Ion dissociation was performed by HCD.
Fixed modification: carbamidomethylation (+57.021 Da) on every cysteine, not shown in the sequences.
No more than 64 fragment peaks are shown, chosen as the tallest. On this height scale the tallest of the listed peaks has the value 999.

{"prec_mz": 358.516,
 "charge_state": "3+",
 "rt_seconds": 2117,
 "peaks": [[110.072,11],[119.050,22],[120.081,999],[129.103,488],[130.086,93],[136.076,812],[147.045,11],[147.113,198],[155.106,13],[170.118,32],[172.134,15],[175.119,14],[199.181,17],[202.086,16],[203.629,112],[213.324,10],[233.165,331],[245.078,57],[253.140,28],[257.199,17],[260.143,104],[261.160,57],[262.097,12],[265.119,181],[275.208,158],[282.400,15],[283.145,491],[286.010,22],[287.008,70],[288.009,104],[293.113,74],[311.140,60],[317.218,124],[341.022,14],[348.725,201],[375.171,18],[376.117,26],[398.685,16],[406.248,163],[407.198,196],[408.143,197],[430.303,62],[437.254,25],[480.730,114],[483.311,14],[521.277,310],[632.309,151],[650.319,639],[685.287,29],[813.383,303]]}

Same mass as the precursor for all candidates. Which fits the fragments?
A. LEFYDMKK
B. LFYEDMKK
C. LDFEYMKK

Best fit: B
Matched b and y ions: 6 for A, 10 for B and 5 for C.

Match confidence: high, 99%
Identified fragments: 120.081 [imm(F)], 136.076 [imm(Y)], 650.319 [y(5)], 283.145 [FY-CO internal], 129.103 [y(1)-H2O], 233.165 [a(2)], 521.277 [y(4)], 813.383 [y(6)], 147.113 [y(1)], 408.143 [YED internal], 407.198 [y(6)²⁺], 265.119 [YE-CO internal], 406.248 [y(3)], 275.208 [y(2)], 632.309 [y(5)-H2O], 480.730 [y(7)²⁺], 203.629 [y(3)²⁺], 260.143 [MK internal], 130.086 [y(1)-NH3], 293.113 [YE internal], 311.140 [FY internal], 261.160 [b(2)], 245.078 [ED internal], 376.117 [EDM internal], 375.171 [DMK internal], 257.199 [y(2)-H2O], 398.685 [y(6)-NH3²⁺]